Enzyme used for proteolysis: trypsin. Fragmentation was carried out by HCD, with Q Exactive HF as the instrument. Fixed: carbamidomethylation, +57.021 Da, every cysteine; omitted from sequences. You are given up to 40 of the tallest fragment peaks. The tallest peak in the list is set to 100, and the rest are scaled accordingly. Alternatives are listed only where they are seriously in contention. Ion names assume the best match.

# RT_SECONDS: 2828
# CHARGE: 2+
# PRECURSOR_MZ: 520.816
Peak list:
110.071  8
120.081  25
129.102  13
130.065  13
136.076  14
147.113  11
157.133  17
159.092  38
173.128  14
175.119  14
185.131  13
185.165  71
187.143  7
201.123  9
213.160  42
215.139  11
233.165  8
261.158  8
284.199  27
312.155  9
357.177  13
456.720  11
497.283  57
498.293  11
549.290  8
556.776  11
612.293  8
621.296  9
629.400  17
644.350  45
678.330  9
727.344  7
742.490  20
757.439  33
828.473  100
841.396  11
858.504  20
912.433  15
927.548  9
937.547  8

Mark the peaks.
175.119 (y(1) +R); 497.283 (y(4) +PQP); 644.350 (y(5) +F); 757.439 (y(6) +L); 828.473 (y(7) +A); 927.548 (y(8) +V); 213.160 (b(2) +LV); 284.199 (b(3) +A); 185.165 (a(2)); 233.165 (int. LF-CO); 261.158 (int. LF); 120.081 (imm(F))

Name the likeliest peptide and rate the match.
LVALFPQPR (secure)
Probable second peptide in the scan: QEVPSWLESLAYEHQHK/4 at m/z 521.01, with 147.113 (y(1)); 357.177 (b(3)); 549.290 (y(4)); 678.330 (y(5)); 727.344 (b(6)); 841.396 (y(6)); 912.433 (y(7))